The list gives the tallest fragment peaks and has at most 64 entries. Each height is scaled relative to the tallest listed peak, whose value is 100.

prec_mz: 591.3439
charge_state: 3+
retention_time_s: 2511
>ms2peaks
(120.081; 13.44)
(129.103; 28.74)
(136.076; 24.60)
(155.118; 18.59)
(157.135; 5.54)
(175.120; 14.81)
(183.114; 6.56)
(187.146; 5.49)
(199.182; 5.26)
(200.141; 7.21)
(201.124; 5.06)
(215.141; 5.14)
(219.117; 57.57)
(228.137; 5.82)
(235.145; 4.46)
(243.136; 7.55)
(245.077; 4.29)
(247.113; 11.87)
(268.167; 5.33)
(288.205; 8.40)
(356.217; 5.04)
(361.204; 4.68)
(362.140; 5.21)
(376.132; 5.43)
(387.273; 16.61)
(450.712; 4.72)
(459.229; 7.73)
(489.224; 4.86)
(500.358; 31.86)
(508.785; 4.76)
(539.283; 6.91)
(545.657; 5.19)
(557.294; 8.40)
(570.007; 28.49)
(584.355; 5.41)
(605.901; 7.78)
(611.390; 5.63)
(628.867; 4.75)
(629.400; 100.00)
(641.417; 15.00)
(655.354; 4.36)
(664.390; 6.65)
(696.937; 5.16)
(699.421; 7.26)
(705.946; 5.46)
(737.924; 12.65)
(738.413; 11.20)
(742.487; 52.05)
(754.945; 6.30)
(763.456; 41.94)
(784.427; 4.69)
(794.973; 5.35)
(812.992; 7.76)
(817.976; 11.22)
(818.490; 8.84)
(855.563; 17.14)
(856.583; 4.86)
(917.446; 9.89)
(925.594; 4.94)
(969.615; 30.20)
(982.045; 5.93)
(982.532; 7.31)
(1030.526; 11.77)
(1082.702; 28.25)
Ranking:
- M[+15.9949]VDEAKLNLIEIVLR	0.99
Mods: oxidation on M1 | Elemental formula: C78H138N20O24S | Precursor error: +10.4 ppm | Order not fixed by the main ion series: none
Fragment annotation:
175.120 y1
183.114 b2-CH4SO
200.141 internal AK
215.141 internal IE-CO
219.117 a2
228.137 internal LN
243.136 internal IE
245.077 internal DE
247.113 b2
288.205 y2
362.140 b3
387.273 y3
450.712 b8-NH3 2+
459.229 b8 2+
500.358 y4
570.007 precursor-CH4SO 3+
605.901 y10 2+
611.390 y5-H2O
629.400 y5
641.417 y11 2+
696.937 y12-H2O 2+
705.946 y12 2+
742.487 y6
754.945 y13-NH3 2+
763.456 y13 2+
812.992 y14 2+
855.563 y7
917.446 b8
969.615 y8
1030.526 b9
1082.702 y9

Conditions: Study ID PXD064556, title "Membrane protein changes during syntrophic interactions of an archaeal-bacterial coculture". The study's record names Nitratidesulfovibrio vulgaris str. Hildenborough and Methanococcus maripaludis S2. Conditions of this sample: material: whole cells; medium: CCMA medium, anaerobic, 37 °C; time: stationary phase. Proteolysis was carried out with trypsin. Note that the data were acquired on Orbitrap Exploris 480 with HCD fragmentation.